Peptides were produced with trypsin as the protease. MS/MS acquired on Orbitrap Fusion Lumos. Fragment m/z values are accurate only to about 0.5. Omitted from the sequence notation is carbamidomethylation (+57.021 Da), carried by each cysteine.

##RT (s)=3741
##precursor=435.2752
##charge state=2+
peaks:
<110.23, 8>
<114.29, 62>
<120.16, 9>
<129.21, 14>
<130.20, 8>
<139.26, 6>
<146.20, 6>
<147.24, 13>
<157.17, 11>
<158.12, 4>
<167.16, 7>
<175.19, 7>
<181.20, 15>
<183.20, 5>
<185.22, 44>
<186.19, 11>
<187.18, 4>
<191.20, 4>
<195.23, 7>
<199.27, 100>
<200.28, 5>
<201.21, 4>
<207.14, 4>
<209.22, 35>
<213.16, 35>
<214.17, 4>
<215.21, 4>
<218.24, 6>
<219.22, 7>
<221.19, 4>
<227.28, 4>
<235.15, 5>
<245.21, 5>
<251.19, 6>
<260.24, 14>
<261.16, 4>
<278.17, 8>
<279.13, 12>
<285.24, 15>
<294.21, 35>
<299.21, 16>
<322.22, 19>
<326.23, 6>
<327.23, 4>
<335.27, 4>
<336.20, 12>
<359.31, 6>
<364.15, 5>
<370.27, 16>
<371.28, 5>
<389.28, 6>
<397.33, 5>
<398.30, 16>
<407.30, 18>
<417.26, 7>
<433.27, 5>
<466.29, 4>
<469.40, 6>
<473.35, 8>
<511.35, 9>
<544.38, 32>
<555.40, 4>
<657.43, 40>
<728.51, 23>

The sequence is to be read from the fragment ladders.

A precursor at m/z 435.2752 with charge 2+ means a neutral mass of 868.536 Da.

y ladder from the C-terminus, baseline water + proton = 19.018:
y1 147.24: +128.22 = K/Q
y2 260.24: +113.00 = L/I
y3 359.31: +99.07 = V
y4 473.35: +114.04 = N
y5 544.38: +71.03 = A
y6 657.43: +113.05 = L/I
y7 728.51: +71.08 = A
Step from the final y ion to the whole peptide (MH+): 141.03 = residues left unassigned

For the b series, read from the N-terminus and start from a proton (1.007):
b2 213.16: +212.15 = a gap that fits D + P, or L/I + V (order open)
b3 326.23: +113.07 = L/I
b4 397.33: +71.10 = A
b5 511.35: +114.02 = N
The gap from the last b ion to the whole peptide (MH+, less water) is 340.18, which corresponds to residues left unassigned

From these steps alone: [141.03 Da]ALANVL(K/Q). Mass does not tell L from I, so L stands for either.

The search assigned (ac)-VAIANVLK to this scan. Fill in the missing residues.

- (ac)-V: calculated 141.079, observed 141.03
The peptide's calculated mass is 868.538 Da.

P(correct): 85%
Peak identities: 114.29 -> a1; 129.21 -> y1-H2O; 147.24 -> y1; 185.22 -> a2; 195.23 -> b2-H2O; 213.16 -> b2; 260.24 -> y2; 326.23 -> b3; 359.31 -> y3; 397.33 -> b4; 473.35 -> y4; 511.35 -> b5; 544.38 -> y5; 657.43 -> y6; 728.51 -> y7